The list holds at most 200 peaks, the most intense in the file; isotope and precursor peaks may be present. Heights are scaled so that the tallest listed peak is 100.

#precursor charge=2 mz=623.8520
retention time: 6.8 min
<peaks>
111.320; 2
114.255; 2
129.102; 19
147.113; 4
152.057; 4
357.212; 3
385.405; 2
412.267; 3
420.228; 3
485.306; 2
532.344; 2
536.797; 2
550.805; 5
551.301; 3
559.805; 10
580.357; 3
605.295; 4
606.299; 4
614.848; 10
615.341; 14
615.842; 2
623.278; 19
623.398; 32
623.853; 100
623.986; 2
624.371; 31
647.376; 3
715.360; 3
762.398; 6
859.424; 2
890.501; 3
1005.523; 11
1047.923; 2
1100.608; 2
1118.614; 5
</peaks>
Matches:
- KLDKDDKSGLK (prob. 99%)
Molecular formula: C53H95N15O19
Explained intensity: 63%
Bond coverage: 7 of 10
Species: Akkermansia muciniphila
Measured neutral mass: 1245.689 Da
Residues the ladder does not order: K7-L10
Peak identities:
| m/z | ion |
|---|---|
| 129.102 | y1-H2O |
| 147.113 | y1 |
| 357.212 | b3 |
| 485.306 | b4 |
| 532.344 | y5 |
| 550.805 | b10²⁺ |
| 559.805 | y10²⁺ |
| 614.848 | parent-H2O²⁺ |
| 615.341 | parent-NH3²⁺ |
| 615.842 | parent-NH3²⁺+i |
| 623.853 | parent²⁺ |
| 647.376 | y6 |
| 715.360 | b6 |
| 762.398 | y7 |
| 890.501 | y8 |
| 1005.523 | y9 |
| 1100.608 | b10 |
| 1118.614 | y10 |

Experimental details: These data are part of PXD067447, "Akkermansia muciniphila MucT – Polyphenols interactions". The material is from Akkermansia muciniphila ATCC BAA-835. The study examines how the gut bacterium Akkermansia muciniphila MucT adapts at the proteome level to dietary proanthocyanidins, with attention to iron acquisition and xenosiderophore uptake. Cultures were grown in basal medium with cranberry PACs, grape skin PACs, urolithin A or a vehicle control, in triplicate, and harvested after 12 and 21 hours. Experimental condition: strain: MucT (ATCC BAA-835); material: cells; medium: basal medium; treatment: vehicle control; time: 12 h. Enzymatic digestion was performed using trypsin. Tandem mass spectra were obtained on Orbitrap Exploris 480 by means of HCD fragmentation.